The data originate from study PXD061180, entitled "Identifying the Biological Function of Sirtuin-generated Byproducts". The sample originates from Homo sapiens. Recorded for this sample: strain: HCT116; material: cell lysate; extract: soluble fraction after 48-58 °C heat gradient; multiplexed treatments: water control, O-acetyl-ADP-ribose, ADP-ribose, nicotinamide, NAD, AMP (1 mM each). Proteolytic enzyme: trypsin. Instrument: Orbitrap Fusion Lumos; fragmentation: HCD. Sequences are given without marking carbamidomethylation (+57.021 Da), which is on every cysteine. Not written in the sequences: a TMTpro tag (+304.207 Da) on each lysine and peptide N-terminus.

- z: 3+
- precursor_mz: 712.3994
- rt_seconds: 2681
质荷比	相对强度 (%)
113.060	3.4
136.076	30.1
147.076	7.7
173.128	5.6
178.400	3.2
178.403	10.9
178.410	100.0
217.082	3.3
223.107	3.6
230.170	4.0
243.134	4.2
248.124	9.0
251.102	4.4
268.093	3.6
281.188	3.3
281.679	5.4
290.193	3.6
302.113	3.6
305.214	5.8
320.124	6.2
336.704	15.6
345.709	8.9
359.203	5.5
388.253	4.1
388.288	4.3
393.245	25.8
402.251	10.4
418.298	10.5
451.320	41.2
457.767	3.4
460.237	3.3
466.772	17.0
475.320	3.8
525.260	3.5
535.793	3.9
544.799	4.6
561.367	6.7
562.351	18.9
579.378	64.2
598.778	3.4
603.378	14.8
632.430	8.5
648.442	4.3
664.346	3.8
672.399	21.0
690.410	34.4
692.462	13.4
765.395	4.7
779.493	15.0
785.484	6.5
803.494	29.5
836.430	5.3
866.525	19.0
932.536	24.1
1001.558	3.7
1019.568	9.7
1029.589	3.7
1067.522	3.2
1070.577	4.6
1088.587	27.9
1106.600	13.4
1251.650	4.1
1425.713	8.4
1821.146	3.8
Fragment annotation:
451.320  y1 +K
579.378  y2 +Q
290.193  y2++
692.462  y3 +I
779.493  y4 +S
866.525  y5 +S
1029.589  y6 +Y
418.298  b1 +L
475.320  b2 +G
603.378  b3 +Q
690.410  b4 +S
803.494  b5 +I
932.536  b6 +E
1019.568  b7 +S
1106.600  b8 +S
561.367  y2-H2O
562.351  y2-NH3
281.679  y2-NH3++
672.399  b4-H2O
785.484  b5-H2O
1001.558  b7-H2O
1088.587  b8-H2O
1251.650  b9-H2O
1425.713  b11-H2O
217.082  int ES
223.107  int SY-CO
243.134  int IE
251.102  int SY
136.076  Y immonium
305.214  tag ion
Leading candidate: LGQSIESSYSSIQK
Confidence: 0.99
PTMs: only the fixed ones; Formula: C81[13C]14H157N19[15N]4O31; Theoretical neutral mass: 2134.1767 Da; Backbone bonds with an ion: 13 of 13; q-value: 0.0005; Protein's organism: Homo sapiens; Measured neutral mass: 2134.176 Da